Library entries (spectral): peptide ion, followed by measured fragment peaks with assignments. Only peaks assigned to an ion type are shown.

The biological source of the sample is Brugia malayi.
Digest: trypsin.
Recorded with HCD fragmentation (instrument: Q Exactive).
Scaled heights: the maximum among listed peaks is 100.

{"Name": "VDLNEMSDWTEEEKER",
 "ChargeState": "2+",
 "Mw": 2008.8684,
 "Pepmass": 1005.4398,
 "ions": [[102.055,29,"immonium E"],[104.053,19,"immonium M"],[158.092,15,"y1-NH3"],[159.091,77,"immonium W"],[175.119,95,"y1"],[187.107,47,"a2"],[201.123,100,"internal DL-CO"],[215.102,81,"b2"],[216.097,38,"internal NE-CO"],[226.082,54,"internal NE-H2O"],[228.134,54,"internal LN"],[229.118,42,"internal DL"],[231.097,26,"internal TE"],[244.092,88,"internal NE"],[304.161,28,"y2"],[328.186,17,"b3"],[343.160,32,"internal DLN"],[357.176,30,"internal LNE"],[375.133,15,"internal NEM"],[415.229,20,"y3-NH3"],[432.255,51,"y3"],[472.205,28,"internal DLNE"],[561.298,39,"y4"],[571.270,28,"b5"],[690.340,31,"y5"],[801.374,13,"y6-H2O"],[819.382,30,"y6"],[841.852,15,"y13++"],[842.352,17,"y13++ isotope"],[898.390,43,"y14++"],[920.430,57,"y7"],[1106.510,67,"y8"],[1221.539,28,"y9"],[1308.570,70,"y10"],[1439.610,31,"y11"]]}
Confidence in the match: confident, 99%

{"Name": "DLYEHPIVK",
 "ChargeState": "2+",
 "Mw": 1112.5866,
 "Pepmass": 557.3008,
 "ions": [[110.071,35,"immonium H"],[129.102,21,"y1-H2O"],[130.086,18,"y1-NH3"],[136.075,67,"immonium Y"],[147.112,24,"y1"],[183.148,20,"internal PI-CO"],[201.123,100,"a2"],[211.143,21,"internal PI"],[228.170,2,"y2-H2O"],[229.117,18,"b2"],[235.118,8,"internal HP"],[246.180,21,"y2"],[249.097,7,"internal EH-H2O"],[265.117,5,"internal YE-CO"],[267.108,13,"internal EH"],[293.112,7,"internal YE"],[310.211,6,"internal PIV"],[348.202,2,"internal HPI"],[359.264,2,"y3"],[392.181,4,"b3"],[412.160,5,"internal YEH-H2O"],[430.169,9,"internal YEH"],[443.243,26,"y7++"],[447.267,2,"internal HPIV"],[456.316,30,"y4"],[499.783,2,"y8++"],[500.288,2,"y8++ isotope"],[521.224,2,"b4"],[548.293,2,"prec-H2O++"],[593.375,17,"y5"],[630.283,2,"a5"],[658.279,9,"b5"],[704.404,2,"y6-H2O"],[722.416,14,"y6"],[868.413,4,"b7"],[885.479,26,"y7"],[967.484,5,"b8"]]}
Confidence in the match: confident, 99%

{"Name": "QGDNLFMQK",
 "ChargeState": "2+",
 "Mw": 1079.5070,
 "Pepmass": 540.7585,
 "ions": [[101.071,38,"a1"],[104.053,31,"immonium M"],[120.080,69,"immonium F"],[129.102,95,"y1-H2O"],[130.086,47,"y1-NH3"],[147.112,50,"y1"],[168.076,13,"b2-H2O"],[169.060,39,"b2-NH3"],[230.076,21,"internal DN"],[257.159,35,"y2-H2O"],[258.143,69,"y2-NH3"],[260.104,18,"internal MQ"],[275.170,25,"y2"],[283.102,21,"b3-H2O"],[284.086,14,"b3-NH3"],[397.145,31,"b4-H2O"],[398.128,36,"b4-NH3"],[406.209,36,"y3"],[510.228,33,"b5-H2O"],[511.210,42,"b5-NH3"],[531.752,100,"prec-H2O++"],[553.277,51,"y4"],[657.296,23,"b6-H2O"],[666.362,12,"y5"],[788.334,11,"b7-H2O"],[952.449,12,"y8"]]}
Confidence in the match: confident, 99%

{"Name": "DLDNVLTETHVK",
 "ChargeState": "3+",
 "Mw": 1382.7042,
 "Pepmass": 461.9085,
 "ions": [[110.071,21,"immonium H"],[129.102,3,"y1-H2O"],[147.112,5,"y1"],[201.123,100,"a2"],[229.117,14,"b2"],[246.180,6,"y2"],[329.145,12,"internal DNV"],[344.144,5,"b3"],[350.144,2,"internal ETH-H2O"],[357.692,2,"y6++"],[368.154,4,"internal ETH"],[383.238,7,"y3"],[469.203,5,"internal TETH"],[484.286,10,"y4"],[557.253,7,"b5"],[569.296,5,"y10-H2O++"],[578.301,16,"y10++"],[595.315,4,"y5-H2O"],[613.327,7,"y5"],[714.374,30,"y6"],[809.445,5,"y7-H2O"],[827.458,20,"y7"]]}
Confidence in the match: confident, 99%

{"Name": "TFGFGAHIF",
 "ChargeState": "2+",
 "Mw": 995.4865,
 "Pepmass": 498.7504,
 "ions": [[110.071,35,"immonium H"],[120.080,41,"immonium F"],[166.085,1,"y1"],[177.101,12,"internal FG-CO"],[181.107,1,"internal AH-CO"],[205.096,5,"internal FG"],[209.102,4,"internal AH"],[221.127,100,"a2"],[223.154,10,"internal HI-CO"],[249.122,16,"b2"],[251.149,8,"internal HI"],[262.117,5,"internal GFG"],[266.124,7,"internal GAH"],[279.168,1,"y2"],[288.132,1,"b3-H2O"],[306.144,5,"b3"],[379.207,3,"internal GAHI"],[413.191,1,"internal FGAH"],[416.226,5,"y3"],[448.224,1,"y8++"],[544.285,5,"y5"],[691.353,4,"y6"],[748.374,28,"y7"],[895.437,2,"y8"]]}
Confidence in the match: confident, 99%